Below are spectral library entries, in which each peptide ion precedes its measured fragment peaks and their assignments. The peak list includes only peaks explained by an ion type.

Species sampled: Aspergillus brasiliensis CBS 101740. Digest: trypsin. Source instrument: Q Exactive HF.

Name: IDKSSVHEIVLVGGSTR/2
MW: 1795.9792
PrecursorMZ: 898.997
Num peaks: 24
444.2459 11 b4
477.2406 40 y5
576.3097 18 y6
584.3231 11 y11(2+)
612.3401 7 b6-H2O
630.3427 15 b6
689.3910 26 y7
720.8915 16 y14(2+)
767.4014 16 b7
784.9401 64 y15(2+)
788.4581 38 y8
842.4486 13 y16(2+)
889.9874 21 precursor-H2O(2+)
896.4490 10 b8
901.5455 44 y9
1009.5285 16 b9
1030.5817 52 y10
1108.6016 16 b10
1167.6471 100 y11
1221.6875 11 b11
1266.7104 16 y12
1320.7495 10 b12
1353.7527 19 y13
1440.7717 18 y14
Estimated probability: 99%

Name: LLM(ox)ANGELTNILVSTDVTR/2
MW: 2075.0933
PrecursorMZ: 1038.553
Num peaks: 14
175.1197 23 y1
219.0792 18 int M(ox)A
227.1745 26 b2
374.2098 42 b3
375.2323 27 y3
678.3405 100 y6
777.4093 60 y7
890.4900 79 y8
1117.6132 64 y10
1218.6648 84 y11
1331.7378 67 y12
1517.8093 89 y14
1631.8555 48 y15
1702.8934 60 y16
Estimated probability: 99%

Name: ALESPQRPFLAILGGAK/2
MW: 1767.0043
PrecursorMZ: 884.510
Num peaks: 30
129.1023 49 y1-H2O
130.0859 26 y1-NH3
147.1128 40 y1
157.1326 27 a2
185.1284 32 b2
218.1500 18 y2
275.1711 35 y3
332.1915 100 y4
445.2764 53 y5
558.3625 16 y6
570.3123 16 b10(2+)
605.8293 64 b11(2+)
629.4033 19 y7
662.3719 18 b12(2+)
675.8921 20 y13-NH3(2+)
684.4089 32 y13(2+)
727.9219 90 y14(2+)
782.4177 22 b7
792.4401 12 y15(2+)
875.4968 23 precursor-H2O(2+)
986.5963 19 y10
1210.6556 78 b11
1295.7427 26 a12
1323.7363 71 b12
1367.8010 20 y13
1408.8337 34 a13
1436.8181 42 b13
1493.8447 36 b14
1550.8499 17 b15
1621.9011 29 b16
Estimated probability: 99%

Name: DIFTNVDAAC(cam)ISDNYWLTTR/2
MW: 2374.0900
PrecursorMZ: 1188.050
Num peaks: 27
175.1194 14 y1
201.1232 24 a2
216.0982 10 int TN
229.1178 25 b2
276.1665 12 y2
345.1567 9 int AC(cam)I
376.1872 15 b3
377.2139 33 y3
459.2226 15 b4-H2O
477.2350 10 b4
490.2970 22 y4
573.2677 12 b5-H2O
673.3189 10 b6-NH3
676.3778 21 y5
690.3382 21 b6
839.4412 16 y6
947.4312 8 b9
953.4802 31 y7
1068.5004 17 y8
1155.5500 74 y9
1268.6185 26 y10
1428.6552 79 y11
1499.6921 68 y12
1570.7362 49 y13
1685.7639 100 y14
1784.8136 25 y15
1898.8572 17 y16
Estimated probability: 99%